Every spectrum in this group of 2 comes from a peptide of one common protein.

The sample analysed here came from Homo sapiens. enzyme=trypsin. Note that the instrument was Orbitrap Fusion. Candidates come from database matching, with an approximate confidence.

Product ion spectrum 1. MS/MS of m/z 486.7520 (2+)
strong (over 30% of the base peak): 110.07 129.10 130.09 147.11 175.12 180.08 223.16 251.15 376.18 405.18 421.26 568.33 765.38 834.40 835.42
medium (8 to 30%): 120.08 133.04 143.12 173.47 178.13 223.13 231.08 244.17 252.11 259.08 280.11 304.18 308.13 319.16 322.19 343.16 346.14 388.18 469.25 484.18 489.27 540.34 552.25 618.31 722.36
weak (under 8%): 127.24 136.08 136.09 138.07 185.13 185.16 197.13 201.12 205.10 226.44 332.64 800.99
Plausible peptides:
#1 HIAVFPC(+58.01)K (near certain)
Peak labels:
* 110.07 = immonium H
* 120.08 = immonium F
* 129.10 = y1-H2O
* 130.09 = y1-NH3
* 147.11 = y1
* 185.13 = int(IA)
* 223.16 = a2
* 231.08 = int(PC(+58.01)-CO)
* 251.15 = b2
* 259.08 = int(PC(+58.01))
* 304.18 = b3-H2O
* 308.13 = y2
* 322.19 = b3
* 405.18 = y3
* 421.26 = b4
* 552.25 = y4
* 568.33 = b5
* 722.36 = y6

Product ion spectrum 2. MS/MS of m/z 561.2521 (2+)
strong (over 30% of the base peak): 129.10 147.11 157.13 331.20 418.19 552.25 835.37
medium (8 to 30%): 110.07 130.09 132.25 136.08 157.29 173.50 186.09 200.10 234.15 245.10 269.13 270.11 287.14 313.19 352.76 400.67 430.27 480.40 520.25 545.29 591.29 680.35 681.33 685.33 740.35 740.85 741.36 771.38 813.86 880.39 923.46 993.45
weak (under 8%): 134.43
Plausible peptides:
#1 QGTPM(+15.99)C(+58.01)VPSK (near certain)
Peak labels:
* 129.10 = y1-H2O
* 130.09 = y1-NH3
* 147.11 = y1
* 186.09 = b2
* 234.15 = y2
* 245.10 = int(PM(+15.99))
* 269.13 = b3-H2O
* 270.11 = b3-NH3
* 287.14 = b3
* 313.19 = y3-H2O
* 331.20 = y3
* 418.19 = y7(2+)
* 430.27 = y4
* 552.25 = parent-H2O(2+)
* 591.29 = y5
* 835.37 = y7
* 993.45 = y9

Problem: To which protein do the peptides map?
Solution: Eukaryotic translation initiation factor 5B (EIF5B, O60841).

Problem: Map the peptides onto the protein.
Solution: HIAVFPCK (1086-1093), QGTPMCVPSK (1121-1130).

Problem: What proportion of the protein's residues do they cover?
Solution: The protein has 1220 residues and they cover 18 of them (1%).